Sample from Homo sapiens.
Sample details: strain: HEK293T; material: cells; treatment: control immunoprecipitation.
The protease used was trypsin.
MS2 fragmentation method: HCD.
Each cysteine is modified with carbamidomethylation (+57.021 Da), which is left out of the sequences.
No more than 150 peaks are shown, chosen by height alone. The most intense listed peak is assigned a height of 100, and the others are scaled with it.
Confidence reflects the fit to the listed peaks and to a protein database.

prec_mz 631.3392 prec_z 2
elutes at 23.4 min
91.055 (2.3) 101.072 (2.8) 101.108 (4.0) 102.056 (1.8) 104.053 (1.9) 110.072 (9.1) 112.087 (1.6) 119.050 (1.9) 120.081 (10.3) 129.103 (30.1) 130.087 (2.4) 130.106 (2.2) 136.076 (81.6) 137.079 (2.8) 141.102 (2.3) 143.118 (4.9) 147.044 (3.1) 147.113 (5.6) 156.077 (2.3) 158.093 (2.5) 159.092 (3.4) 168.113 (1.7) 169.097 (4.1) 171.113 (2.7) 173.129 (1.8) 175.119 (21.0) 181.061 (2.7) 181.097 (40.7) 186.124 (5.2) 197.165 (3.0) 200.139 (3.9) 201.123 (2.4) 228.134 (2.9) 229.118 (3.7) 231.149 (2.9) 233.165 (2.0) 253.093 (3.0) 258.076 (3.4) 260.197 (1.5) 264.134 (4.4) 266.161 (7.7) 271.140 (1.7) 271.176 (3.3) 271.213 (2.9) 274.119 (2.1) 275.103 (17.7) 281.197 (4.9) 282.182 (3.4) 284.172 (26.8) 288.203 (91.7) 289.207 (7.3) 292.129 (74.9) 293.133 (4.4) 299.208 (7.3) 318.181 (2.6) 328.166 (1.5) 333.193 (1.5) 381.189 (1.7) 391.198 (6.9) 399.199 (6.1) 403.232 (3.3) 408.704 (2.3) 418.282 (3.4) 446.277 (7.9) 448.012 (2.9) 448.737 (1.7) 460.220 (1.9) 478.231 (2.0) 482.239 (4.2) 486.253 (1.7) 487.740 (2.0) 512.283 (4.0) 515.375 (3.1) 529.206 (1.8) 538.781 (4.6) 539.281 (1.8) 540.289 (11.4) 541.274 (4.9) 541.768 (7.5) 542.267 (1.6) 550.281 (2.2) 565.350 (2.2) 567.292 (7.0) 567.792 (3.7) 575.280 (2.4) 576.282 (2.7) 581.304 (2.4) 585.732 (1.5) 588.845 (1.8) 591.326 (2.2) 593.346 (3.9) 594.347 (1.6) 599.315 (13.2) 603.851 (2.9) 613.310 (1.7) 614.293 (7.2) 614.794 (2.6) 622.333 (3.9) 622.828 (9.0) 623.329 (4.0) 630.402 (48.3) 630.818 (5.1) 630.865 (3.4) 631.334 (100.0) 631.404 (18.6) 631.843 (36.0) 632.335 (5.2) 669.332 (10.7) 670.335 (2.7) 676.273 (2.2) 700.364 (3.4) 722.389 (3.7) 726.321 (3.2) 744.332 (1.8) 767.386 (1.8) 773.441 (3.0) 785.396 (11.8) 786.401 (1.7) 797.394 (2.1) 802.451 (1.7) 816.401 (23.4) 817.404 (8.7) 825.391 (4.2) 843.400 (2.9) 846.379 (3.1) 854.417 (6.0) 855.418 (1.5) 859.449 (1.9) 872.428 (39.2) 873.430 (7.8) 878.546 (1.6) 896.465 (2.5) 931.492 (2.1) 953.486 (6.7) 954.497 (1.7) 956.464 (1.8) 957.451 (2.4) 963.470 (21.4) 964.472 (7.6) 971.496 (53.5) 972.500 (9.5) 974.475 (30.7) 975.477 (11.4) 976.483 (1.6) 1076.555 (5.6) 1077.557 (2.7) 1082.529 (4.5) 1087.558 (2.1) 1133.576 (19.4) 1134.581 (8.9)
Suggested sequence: KGLFFEHDLR
Estimated probability: 99%
PTMs: none
Molecular formula: C59H88N16O15
Explained intensity: 41%
Cleavages seen: 9 of 9
Species: Homo sapiens
Residues the ladder does not order: none
Ions assigned:
a1: 101.108
immonium E: 102.056
immonium H: 110.072
immonium R-NH3: 112.087
immonium F: 120.081
y1-NH3: 158.093
b2-H2O: 168.113
b2-NH3: 169.097
y1: 175.119
b2: 186.124
y2-NH3: 271.176
a3: 271.213
b3-H2O: 281.197
b3-NH3: 282.182
y2: 288.203
y2 isotope: 289.207
b3: 299.208
internal GLF: 318.181
y3: 403.232
y6(2+): 408.704
a4: 418.282
b4: 446.277
y7(2+): 482.239
b8(2+): 487.740
internal FEHD: 529.206
y8(2+): 538.781
y8(2+) isotope: 539.281
y4: 540.289
a5: 565.350
y9(2+): 567.292
y9(2+) isotope: 567.792
b5: 593.346
b5 isotope: 594.347
p-H2O(2+): 622.333
p-NH3(2+): 622.828
p-NH3(2+) isotope: 623.329
p(2+): 631.334
y5: 669.332
y5 isotope: 670.335
b6: 722.389
y6: 816.401
y6 isotope: 817.404
b7: 859.449
b8-H2O: 956.464
b8-NH3: 957.451
y7: 963.470
y7 isotope: 964.472
b8: 974.475
b8 isotope: 975.477
b8 2nd isotope: 976.483
y8: 1076.555
y8 isotope: 1077.557
b9: 1087.558
y9: 1133.576
y9 isotope: 1134.581